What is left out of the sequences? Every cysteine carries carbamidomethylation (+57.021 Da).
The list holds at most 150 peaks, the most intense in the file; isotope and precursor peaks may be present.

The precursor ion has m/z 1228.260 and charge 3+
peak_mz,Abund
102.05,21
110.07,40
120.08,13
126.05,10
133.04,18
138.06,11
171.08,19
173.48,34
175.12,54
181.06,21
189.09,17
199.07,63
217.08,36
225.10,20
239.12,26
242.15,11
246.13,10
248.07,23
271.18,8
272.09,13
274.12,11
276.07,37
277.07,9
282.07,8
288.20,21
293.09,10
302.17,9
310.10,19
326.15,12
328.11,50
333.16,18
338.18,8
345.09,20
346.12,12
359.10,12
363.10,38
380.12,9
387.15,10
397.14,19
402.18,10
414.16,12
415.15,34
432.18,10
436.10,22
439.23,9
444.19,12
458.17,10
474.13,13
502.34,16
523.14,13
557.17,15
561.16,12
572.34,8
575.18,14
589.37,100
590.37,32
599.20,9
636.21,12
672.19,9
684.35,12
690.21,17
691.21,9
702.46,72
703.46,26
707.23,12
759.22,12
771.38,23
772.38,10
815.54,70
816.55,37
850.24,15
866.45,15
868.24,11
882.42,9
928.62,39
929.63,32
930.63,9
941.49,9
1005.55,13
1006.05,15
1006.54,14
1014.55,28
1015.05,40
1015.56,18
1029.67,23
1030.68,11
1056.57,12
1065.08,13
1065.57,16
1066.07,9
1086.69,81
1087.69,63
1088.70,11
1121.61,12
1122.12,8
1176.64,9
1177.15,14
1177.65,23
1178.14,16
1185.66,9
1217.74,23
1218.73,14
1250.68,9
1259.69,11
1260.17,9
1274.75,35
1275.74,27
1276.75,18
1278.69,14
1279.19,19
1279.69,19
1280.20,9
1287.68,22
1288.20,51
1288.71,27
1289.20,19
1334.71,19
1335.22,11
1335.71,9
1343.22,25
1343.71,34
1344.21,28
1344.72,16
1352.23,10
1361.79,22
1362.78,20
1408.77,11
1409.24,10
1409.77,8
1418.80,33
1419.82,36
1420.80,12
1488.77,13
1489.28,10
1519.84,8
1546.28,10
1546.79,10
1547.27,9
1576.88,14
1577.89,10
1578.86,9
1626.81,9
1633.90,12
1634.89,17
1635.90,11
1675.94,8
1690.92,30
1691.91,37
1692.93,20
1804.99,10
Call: ESESCDCLQGFQLTHSLGGGTGSGMGTLLISK(hib)IR
Est. probability: 0.90
Not ruled out: -
PTMs: hydroxyisobutyrylation on K32 | Elemental formula: C153H252N44O55S3 | Matched intensity: 65% | Cleavages seen: 25 of 33 | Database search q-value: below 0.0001
Peak assignments: 102.05 (a1+) | 110.07 (immonium H) | 120.08 (immonium F) | 133.04 (immonium C(cam)) | 175.12 (y1+) | 189.09 (a2+) | 199.07 (b2-H2O+) | 217.08 (b2+) | 225.10 (HS internal) | 239.12 (TH internal) | 242.15 (LQ internal) | 246.13 (CL-CO internal) | 248.07 (SC internal) | 271.18 (y2-NH3+) | 274.12 (CL internal) | 276.07 (CD internal) | 277.07 (CD internal iso1) | 288.20 (y2+) | 302.17 (SK(hib) internal) | 326.15 (THS internal) | 328.11 (b3-H2O+) | 333.16 (QGF internal) | 338.18 (HSL internal) | 345.09 (SCD-H2O internal) | 346.12 (b3+) | 363.10 (SCD internal) | 402.18 (CLQ internal) | 415.15 (b4-H2O+) | 436.10 (CDC internal) | 439.23 (LTHS internal) | 502.34 (y3+) | 572.34 (y4-NH3+) | 575.18 (b5-H2O+) | 589.37 (y4+) | 590.37 (y4+ iso1) | 690.21 (b6-H2O+) | 691.21 (b6-H2O+ iso1) | 702.46 (y5+) | 703.46 (y5+ iso1) | 815.54 (y6+) | 816.55 (y6+ iso1) | 850.24 (b7-H2O+) | 868.24 (b7+) | 928.62 (y7+) | 929.63 (y7+ iso1) | 1005.55 (y20-H2O++) | 1006.05 (y20-H2O++ iso1) | 1014.55 (y20++) | 1015.05 (y20++ iso1) | 1015.56 (y20++ iso2) | 1029.67 (y8+) | 1030.68 (y8+ iso1) | 1056.57 (y21-NH3++) | 1065.08 (y21++) | 1086.69 (y9+) | 1087.69 (y9+ iso1) | 1088.70 (y9+ iso2) | 1121.61 (y22++) | 1122.12 (y22++ iso1) | 1176.64 (y23-H2O++) | 1177.15 (y23-NH3++) | 1177.65 (y23-NH3++ iso1) | 1185.66 (y23++) | 1217.74 (y10+) | 1218.73 (y10+ iso1) | 1250.68 (y24-NH3++) | 1274.75 (y11+) | 1278.69 (y25-H2O++) | 1279.19 (y25-H2O++ iso1) | 1279.69 (y25-H2O++ iso2) | 1280.20 (y25-H2O++ iso3) | 1287.68 (y25++) | 1343.22 (y26-NH3++) | 1361.79 (y12+) | 1418.80 (y13+) | 1519.84 (y14+) | 1576.88 (y15+) | 1577.89 (y15+ iso1) | 1633.90 (y16+) | 1634.89 (y16+ iso1) | 1635.90 (y16+ iso2) | 1690.92 (y17+)

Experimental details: The origin of the sample is Mus musculus. The proteins were cleaved with trypsin. For these measurements the instrument was Q Exactive Plus and fragmentation was done by HCD.